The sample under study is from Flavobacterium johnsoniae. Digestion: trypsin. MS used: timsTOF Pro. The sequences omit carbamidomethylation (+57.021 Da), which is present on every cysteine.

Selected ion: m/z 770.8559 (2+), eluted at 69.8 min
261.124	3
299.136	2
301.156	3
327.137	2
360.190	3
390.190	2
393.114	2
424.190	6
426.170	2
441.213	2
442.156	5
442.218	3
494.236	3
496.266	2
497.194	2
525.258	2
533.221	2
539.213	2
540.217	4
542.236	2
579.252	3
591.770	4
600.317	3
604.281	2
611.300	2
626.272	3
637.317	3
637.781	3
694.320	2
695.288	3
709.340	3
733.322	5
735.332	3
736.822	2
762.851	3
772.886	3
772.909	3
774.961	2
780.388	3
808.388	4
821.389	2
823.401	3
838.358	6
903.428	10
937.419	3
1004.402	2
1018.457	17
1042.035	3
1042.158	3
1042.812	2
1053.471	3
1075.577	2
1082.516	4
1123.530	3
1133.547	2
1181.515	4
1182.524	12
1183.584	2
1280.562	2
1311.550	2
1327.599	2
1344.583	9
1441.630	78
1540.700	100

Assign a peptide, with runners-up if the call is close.
VPYYDGLEYYMK
Certainty: very strong, 99%
Competing matches: nothing close

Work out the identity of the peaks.
441.21  y3
604.28  y4
733.32  y5
903.43  y7
1018.46  y8
1181.52  y9
1344.58  y10
1441.63  y11
360.19  b3
808.39  b7
937.42  b8
261.12  y2-NH3
424.19  y3-NH3
780.39  a7
1540.70  p
539.21  internal PYYD

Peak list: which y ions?
y3, y4, y5, y7, y8, y9, y10 and y11.

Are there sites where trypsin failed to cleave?
No site was missed.

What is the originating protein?
Sugar hydrolase (BKM63_12690, A0A1J7CP00), residues 477 to 488.

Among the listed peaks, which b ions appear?
b3, b7 and b8.